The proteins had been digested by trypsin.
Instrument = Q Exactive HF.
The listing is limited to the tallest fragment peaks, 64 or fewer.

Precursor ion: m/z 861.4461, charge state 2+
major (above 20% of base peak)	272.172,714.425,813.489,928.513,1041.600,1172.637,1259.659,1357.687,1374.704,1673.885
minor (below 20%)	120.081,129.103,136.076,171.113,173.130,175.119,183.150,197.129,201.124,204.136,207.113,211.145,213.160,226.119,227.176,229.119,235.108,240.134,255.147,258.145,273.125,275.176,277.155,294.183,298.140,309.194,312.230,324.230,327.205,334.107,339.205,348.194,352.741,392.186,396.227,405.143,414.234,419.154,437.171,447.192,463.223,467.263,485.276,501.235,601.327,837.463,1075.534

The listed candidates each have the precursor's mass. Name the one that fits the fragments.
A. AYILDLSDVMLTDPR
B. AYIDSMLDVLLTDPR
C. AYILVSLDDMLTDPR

Result: B, AYIDSMLDVLLTDPR.

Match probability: 0.99
Matched peaks:
- 136.076: immonium Y
- 175.119: y1
- 201.124: internal ID-CO
- 207.113: a2
- 213.160: internal VL
- 227.176: internal LL
- 229.119: internal ID
- 235.108: b2
- 255.147: y2-NH3
- 272.172: y2
- 277.155: internal YI
- 334.107: internal DSM
- 348.194: b3
- 392.186: internal YID
- 447.192: internal IDSM
- 463.223: b4
- 601.327: y5
- 714.425: y6
- 813.489: y7
- 928.513: y8
- 1041.600: y9
- 1172.637: y10
- 1259.659: y11
- 1357.687: y12-NH3
- 1374.704: y12